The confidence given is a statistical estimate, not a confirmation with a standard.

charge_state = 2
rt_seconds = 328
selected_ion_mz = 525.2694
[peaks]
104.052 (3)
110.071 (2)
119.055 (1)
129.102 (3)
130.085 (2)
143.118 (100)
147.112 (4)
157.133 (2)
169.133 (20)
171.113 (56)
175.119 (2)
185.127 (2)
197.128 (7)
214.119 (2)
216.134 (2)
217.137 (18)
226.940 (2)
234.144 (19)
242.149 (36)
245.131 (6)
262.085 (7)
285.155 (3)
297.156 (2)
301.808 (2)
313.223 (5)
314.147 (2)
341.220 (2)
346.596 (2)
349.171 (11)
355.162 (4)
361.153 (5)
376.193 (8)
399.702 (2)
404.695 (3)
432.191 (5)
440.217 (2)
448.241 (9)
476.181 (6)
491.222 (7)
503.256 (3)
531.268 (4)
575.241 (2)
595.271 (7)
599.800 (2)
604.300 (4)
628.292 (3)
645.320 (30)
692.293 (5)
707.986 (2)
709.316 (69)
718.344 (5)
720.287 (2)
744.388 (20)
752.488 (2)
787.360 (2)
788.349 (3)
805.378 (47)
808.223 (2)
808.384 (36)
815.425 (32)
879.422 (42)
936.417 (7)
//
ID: GLAVNM(+15.99)VDSK
Probability correct: 0.99
Modifications: oxidation on M6 | Chemical formula: C43H76N12O16S | Calculated mass: 1048.5223 Da | Error: +1.9 ppm | Matched intensity: 76% | Backbone bonds with an ion: 8 of 9 | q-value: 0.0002 | Measured neutral mass: 1048.524 Da | Order taken from the database: G1-L2
Fragment matches: y1 (147.112), y2 (234.144), y3 (349.171), y4 (448.241), y5 (595.271), y6 (709.316), y6(2+) (355.162), y7 (808.384), y7(2+) (404.695), y8 (879.422), y8(2+) (440.217), b2 (171.113), b3 (242.149), b4 (341.220), y1-18 (129.102), y1-17 (130.085), y2-18 (216.134), y6-64 (645.320), y6-17 (692.293), y7-64 (744.388), y8-64 (815.425), a2 (143.118), a4 (313.223), int. LA-28 (157.133), int. LA (185.127), int. VN (214.119), int. NM(+15.99) (262.085), int. AVN (285.155), int. VNM(+15.99) (361.153), int. AVNM(+15.99) (432.191), int. NM(+15.99)VD (476.181), M immonium (104.052)

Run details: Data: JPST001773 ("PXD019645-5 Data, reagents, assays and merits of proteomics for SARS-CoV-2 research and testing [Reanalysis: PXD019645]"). Cleavage enzyme: trypsin. Instrument | Orbitrap Fusion Lumos.